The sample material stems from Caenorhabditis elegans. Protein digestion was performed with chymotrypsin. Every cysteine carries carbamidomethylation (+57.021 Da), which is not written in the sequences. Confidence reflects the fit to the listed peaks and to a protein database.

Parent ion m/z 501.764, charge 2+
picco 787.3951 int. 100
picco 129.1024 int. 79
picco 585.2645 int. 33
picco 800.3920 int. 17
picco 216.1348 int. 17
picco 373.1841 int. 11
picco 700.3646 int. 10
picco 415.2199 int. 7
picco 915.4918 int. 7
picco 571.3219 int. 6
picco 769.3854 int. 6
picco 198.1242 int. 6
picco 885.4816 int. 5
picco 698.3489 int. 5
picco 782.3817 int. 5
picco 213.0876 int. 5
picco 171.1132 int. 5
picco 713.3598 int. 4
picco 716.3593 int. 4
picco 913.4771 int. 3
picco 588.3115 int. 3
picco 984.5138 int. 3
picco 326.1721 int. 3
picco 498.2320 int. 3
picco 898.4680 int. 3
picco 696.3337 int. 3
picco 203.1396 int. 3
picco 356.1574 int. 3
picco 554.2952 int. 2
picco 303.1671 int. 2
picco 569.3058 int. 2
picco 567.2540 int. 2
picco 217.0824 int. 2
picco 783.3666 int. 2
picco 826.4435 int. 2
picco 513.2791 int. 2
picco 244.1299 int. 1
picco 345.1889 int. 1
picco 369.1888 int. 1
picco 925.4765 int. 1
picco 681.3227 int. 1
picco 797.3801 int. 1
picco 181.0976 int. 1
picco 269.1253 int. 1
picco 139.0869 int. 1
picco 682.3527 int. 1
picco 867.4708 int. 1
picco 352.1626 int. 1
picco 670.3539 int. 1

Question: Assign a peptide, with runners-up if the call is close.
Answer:
1. SKSERPDLA - 0.99

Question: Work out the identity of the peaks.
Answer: 787.3951 [y_7], 800.3920 [b_7], 216.1348 [b_2], 373.1841 [internal-SER], 700.3646 [y_6], 415.2199 [y_4], 915.4918 [y_8], 571.3219 [y_5], 769.3854 [y_7-H2O], 198.1242 [b_2-H2O], 885.4816 [a_8], 782.3817 [b_7-H2O], 213.0876 [internal-PD], 913.4771 [b_8], 588.3115 [b_5], 326.1721 [internal-PDL], 498.2320 [internal-ERPD], 898.4680 [y_8-NH3], 203.1396 [y_2], 554.2952 [y_5-NH3], 303.1671 [b_3], 217.0824 [internal-SE], 783.3666 [b_7-NH3], 369.1888 [internal-RPD], 682.3527 [y_6-H2O]

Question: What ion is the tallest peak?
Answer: That peak, m/z 787.3951, is y_7: the last 7 residues (SERPDLA), charge 1+.

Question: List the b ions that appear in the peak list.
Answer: b2, b3, b5, b7 and b8.

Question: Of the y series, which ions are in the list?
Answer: y2, y4, y5, y6, y7 and y8.